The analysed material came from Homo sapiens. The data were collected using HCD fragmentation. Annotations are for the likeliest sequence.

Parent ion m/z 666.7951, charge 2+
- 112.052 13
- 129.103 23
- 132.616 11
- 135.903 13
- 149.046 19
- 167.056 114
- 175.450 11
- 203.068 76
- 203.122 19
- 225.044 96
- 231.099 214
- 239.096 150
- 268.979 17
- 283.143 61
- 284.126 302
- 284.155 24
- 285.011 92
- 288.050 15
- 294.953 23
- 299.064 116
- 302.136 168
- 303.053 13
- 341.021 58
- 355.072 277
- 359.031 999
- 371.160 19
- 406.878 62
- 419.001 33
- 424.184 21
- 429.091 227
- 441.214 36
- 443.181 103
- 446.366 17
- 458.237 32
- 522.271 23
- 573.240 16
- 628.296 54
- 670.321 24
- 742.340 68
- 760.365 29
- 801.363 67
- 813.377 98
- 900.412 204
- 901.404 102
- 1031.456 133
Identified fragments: 231.099 -> y2 +PD; 443.181 -> y4 +PD; 628.296 -> y6 +GK; 742.340 -> y7 +N; 813.377 -> y8 +A; 900.412 -> y9 +S; 1031.456 -> y10 +M; 203.068 -> b2 +DS; 302.136 -> b3 +V; 284.126 -> b3-H2O; 573.240 -> b6-H2O
Likeliest peptide: DSVMSANGKPDPD
Estimated probability: 99%
Modifications: none; Chemical formula: C53H85N15O23S; Intensity explained: 33%; Cleavages seen: 8 of 12; Source protein: Large ribosomal subunit protein uL10m (MRPL10, Q7Z7H8); Protein positions: 244-256; Protein's organism: Homo sapiens; Precursor neutral mass: 1331.576 Da